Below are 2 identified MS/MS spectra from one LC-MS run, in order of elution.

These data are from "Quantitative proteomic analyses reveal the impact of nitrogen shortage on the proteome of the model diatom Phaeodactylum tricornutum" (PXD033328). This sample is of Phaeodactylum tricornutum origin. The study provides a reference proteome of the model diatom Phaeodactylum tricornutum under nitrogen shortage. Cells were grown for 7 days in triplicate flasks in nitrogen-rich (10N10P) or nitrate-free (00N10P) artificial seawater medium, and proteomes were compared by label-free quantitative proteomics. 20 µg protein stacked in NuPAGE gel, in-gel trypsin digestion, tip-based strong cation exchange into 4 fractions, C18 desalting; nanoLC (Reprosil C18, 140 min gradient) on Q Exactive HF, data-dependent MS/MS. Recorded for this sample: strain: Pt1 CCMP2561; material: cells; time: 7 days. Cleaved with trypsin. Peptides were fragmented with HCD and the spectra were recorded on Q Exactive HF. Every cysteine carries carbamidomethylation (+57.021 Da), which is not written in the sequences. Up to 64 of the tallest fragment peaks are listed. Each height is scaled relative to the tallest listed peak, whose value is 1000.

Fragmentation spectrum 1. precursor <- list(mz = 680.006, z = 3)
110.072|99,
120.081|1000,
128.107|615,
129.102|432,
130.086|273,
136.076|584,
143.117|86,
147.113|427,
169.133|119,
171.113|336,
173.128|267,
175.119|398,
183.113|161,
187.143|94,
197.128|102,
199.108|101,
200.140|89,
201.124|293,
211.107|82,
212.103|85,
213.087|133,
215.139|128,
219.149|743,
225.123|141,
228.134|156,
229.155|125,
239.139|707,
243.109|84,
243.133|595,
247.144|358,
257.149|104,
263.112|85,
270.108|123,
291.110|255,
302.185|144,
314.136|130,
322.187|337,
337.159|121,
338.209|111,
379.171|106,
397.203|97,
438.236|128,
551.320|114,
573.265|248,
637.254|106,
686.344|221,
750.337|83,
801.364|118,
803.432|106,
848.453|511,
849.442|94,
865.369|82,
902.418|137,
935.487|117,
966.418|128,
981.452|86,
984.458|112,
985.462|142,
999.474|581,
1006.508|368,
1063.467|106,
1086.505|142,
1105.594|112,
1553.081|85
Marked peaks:
175.119 y1 +R
379.171 y3 +GM[Oxidation]
637.254 y5 +EE
750.337 y6 +I
865.369 y7 +D
966.418 y8 +T
1063.467 y9 +P
247.144 b2 +FV
803.432 b8
573.265 y5-CH4SO
686.344 y6-CH4SO
902.418 y8-CH4SO
999.474 y9-CH4SO
219.149 a2
228.134 GLG internal
314.136 PTD internal
120.081 imm. F
Putative peptide: FVVGLGETVAPTDIEEGM[Oxidation]R via the M+2 peak [0.95]
Modifications: oxidation on M18
Calculated monoisotopic mass: 2034.9932 Da

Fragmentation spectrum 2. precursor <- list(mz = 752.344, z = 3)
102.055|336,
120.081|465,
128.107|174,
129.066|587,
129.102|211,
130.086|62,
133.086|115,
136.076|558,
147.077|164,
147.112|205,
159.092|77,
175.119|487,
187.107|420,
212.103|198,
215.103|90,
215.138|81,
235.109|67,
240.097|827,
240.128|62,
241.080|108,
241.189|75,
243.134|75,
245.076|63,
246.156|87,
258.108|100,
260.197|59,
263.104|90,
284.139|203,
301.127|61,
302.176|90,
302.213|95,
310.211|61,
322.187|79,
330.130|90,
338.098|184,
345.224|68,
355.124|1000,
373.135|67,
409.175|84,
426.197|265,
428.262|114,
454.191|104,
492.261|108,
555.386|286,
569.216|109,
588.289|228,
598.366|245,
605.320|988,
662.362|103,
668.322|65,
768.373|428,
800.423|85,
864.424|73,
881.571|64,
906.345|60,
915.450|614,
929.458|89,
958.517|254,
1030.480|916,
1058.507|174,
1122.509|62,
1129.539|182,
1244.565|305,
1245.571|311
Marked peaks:
175.119 y1 +R
246.156 y2 +A
345.224 y3 +V
492.261 y4 +M[Oxidation]
662.362 y6 +GI
864.424 y8 +SD
1122.509 y10 +EE
906.345 b8
428.262 y4-CH4SO
598.366 y6-CH4SO
800.423 y8-CH4SO
1058.507 y10-CH4SO
102.055 a1
120.081 imm. F
Putative peptide: EGVDNFDEILEESDGIM[Oxidation]VAR via the M+1 peak [0.85]
Modifications: oxidation on M17
Calculated monoisotopic mass: 2253.0107 Da